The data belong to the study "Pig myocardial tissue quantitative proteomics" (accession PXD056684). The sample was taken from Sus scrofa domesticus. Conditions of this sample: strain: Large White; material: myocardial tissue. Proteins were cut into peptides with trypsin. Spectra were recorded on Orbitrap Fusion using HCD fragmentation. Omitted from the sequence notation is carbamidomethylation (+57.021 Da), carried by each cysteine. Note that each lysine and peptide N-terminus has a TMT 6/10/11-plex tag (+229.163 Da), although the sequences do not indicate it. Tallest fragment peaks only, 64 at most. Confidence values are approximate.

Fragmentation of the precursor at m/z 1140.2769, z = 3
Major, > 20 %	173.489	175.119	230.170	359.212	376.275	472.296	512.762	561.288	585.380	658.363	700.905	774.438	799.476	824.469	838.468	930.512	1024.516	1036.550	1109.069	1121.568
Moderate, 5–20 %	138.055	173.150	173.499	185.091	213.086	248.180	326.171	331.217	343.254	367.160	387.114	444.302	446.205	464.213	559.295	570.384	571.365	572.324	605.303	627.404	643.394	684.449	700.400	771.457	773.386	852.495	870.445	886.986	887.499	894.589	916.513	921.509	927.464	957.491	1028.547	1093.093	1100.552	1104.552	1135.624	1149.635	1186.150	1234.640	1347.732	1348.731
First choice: EILVDEKDFQPSPDLIPPGPDVQQQR
How sure: 0.99
PTMs: only the fixed ones | Formula: C147[13C]8H246N36[15N]2O48 | Precursor error: -2.8 ppm | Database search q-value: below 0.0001 | Stretches of unproven order: E6-K7, P11-S12, P13-D14
Explained peaks: 175.12 y1, 559.30 y4, 658.36 y5, 773.39 y6, 870.45 y7, 927.46 y8, 1024.52 y9, 512.76 y9++, 1121.57 y10, 561.29 y10++, 1347.73 y12, 359.21 b1, 472.30 b2, 585.38 b3, 684.45 b4, 799.48 b5, 643.39 b7++, 700.91 b8++, 774.44 b9++, 838.47 b10++, 930.51 b12++, 1036.55 b14++, 1093.09 b15++, 1149.64 b16++, 1104.55 y10-NH3, 921.51 b12-H2O++, 331.22 a1, 444.30 a2, 185.09 internal-PS, 213.09 internal-PD, 326.17 internal-PDL, 367.16 internal-PGPD, 464.21 internal-PPGPD, 230.17 cleaved tag, 1348.73 y12 M+1